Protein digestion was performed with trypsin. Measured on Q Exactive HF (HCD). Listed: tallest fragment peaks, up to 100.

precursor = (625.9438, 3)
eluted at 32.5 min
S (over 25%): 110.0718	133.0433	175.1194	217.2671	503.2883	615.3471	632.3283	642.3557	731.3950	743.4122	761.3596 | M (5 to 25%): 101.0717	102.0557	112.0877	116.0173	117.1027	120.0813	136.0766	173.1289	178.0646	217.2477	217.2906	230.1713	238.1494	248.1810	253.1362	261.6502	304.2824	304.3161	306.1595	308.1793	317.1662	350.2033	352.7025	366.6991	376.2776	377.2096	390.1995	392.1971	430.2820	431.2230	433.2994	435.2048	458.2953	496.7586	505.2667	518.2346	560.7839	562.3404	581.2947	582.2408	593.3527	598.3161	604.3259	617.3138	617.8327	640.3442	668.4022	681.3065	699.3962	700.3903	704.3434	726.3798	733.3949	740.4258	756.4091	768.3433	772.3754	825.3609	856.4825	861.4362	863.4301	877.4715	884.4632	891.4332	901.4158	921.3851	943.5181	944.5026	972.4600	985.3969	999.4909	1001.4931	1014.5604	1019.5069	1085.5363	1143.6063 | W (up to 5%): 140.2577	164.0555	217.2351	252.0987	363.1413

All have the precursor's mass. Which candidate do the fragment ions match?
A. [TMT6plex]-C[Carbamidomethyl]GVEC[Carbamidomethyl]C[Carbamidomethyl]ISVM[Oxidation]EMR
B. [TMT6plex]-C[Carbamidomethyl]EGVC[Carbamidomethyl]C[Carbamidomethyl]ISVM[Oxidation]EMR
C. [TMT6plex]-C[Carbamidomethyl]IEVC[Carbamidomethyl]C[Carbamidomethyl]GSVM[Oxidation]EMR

Chosen: C ([TMT6plex]-C[Carbamidomethyl]IEVC[Carbamidomethyl]C[Carbamidomethyl]GSVM[Oxidation]EMR). A count of matched b and y ions gives 7 for A, 7 for B and 13 for C.

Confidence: very high, 98%
Ion assignments: 175.1194 y1, 306.1595 y2, 435.2048 y3, 582.2408 y4, 681.3065 y5, 768.3433 y6, 825.3609 y7, 985.3969 y8, 390.1995 b1, 503.2883 b2, 632.3283 b3, 731.3950 b4, 891.4332 b5, 704.3434 y6-CH4SO, 761.3596 y7-CH4SO, 604.3259 a3, 863.4301 a5, 102.0557 immonium E, 112.0877 immonium R-NH3, 133.0433 immonium C(cam), 230.1713 intact tag
Apparently also in the isolation window: [TMT6plex]-YTYDEAIHSVAWHHEGK[TMT6plex]/4 at m/z 626.07, with 376.2776 y1, 433.2994 y2, 562.3404 y3, 699.3962 y4, 772.3754 b4, 901.4158 b5, 972.4600 b6, 1085.5363 b7